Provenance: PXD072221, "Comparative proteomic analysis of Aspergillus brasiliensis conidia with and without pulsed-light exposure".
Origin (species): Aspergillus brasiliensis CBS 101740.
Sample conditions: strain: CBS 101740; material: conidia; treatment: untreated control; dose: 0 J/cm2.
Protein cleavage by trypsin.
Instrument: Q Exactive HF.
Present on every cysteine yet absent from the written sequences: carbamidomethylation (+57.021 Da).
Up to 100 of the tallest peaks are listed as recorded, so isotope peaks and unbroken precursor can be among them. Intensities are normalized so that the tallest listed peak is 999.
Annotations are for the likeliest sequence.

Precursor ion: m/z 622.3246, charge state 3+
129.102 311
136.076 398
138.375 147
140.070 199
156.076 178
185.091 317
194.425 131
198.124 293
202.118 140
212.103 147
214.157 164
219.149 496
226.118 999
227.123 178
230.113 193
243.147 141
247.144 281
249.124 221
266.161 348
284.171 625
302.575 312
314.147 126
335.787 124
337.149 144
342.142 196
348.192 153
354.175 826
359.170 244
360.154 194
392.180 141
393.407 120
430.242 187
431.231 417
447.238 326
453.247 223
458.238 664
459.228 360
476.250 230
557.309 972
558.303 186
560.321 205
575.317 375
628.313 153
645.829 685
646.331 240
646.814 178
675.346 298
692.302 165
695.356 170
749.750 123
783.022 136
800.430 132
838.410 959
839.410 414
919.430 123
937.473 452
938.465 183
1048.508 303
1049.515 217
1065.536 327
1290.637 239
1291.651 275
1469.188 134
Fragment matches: 226.12 = internal PQ; 557.31 = b5-H2O; 838.41 = y6; 354.18 = internal PQQ; 645.83 = y10++; 458.24 = b4-H2O; 284.17 = y2; 219.15 = internal FV-CO; 937.47 = y7; 839.41 = y6 iso1; 136.08 = immonium Y; 575.32 = b5; 459.23 = b4-NH3; 266.16 = y2-H2O; 1065.54 = y8; 447.24 = y3; 129.10 = y1-H2O; 1048.51 = y8-NH3; 675.35 = y5; 198.12 = internal PQ-CO; 247.14 = internal FV; 1291.65 = y10 iso1; 359.17 = b3-H2O; 646.33 = y10++ iso1; 1290.64 = y10; 476.25 = b4; 453.25 = internal VPQQ; 249.12 = internal TF; 1049.52 = y8-NH3 iso1; 560.32 = y4; 360.15 = b3-NH3; 230.11 = b2; 227.12 = internal PQ iso1; 695.36 = y11++; 348.19 = internal TFV; 212.10 = b2-H2O; 392.18 = internal YDL; 202.12 = a2; 800.43 = b7
Proposed peptides:
* QTFVVPQQVYDLYHK, probability 99%
Modified residues: none | Elemental formula: C88H129N21O24 | Theoretical neutral mass: 1863.9519 Da | Matched intensity: 77% | Organism: Aspergillus brasiliensis | Order taken from the database: Q1-T2, F3-V4, P6-Q7, H14-K15